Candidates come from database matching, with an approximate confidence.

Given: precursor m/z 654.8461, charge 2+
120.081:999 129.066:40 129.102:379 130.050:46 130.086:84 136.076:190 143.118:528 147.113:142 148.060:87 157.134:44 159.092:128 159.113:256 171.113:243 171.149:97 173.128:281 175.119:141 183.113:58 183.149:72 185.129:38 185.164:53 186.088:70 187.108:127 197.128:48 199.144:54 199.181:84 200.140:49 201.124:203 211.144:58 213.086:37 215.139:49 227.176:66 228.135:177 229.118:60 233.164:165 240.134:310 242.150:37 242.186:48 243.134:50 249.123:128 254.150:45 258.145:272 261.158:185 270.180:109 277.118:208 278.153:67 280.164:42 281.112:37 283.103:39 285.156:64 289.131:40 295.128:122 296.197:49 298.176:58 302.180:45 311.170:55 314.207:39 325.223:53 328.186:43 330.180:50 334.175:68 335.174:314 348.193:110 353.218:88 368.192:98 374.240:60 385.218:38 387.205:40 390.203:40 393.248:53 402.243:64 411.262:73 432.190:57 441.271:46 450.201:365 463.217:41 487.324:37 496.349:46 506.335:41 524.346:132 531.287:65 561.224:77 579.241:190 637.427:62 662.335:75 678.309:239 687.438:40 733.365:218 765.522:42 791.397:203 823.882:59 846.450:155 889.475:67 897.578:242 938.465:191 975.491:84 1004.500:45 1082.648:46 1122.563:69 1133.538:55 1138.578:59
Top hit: IGSFIYPAPESK - about even
Neutral mass: 1307.678 Da
Marked peaks: 147.113 (y1), 791.397 (y7), 1138.578 (y10), 171.113 (b2), 258.145 (b3), 129.102 (y1-H2O), 130.086 (y1-NH3), 240.134 (b3-H2O), 387.205 (b4-H2O), 143.118 (a2), 330.180 (int SFI-H2O), 348.193 (int SFI), 120.081 (Imm-F), 136.076 (Imm-Y)

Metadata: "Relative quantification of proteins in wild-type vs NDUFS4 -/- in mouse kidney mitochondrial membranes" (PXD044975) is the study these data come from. Sampled organism(s): Mus musculus. Enzyme used for proteolysis: trypsin. Which instrument and fragmentation? Q Exactive HF and HCD.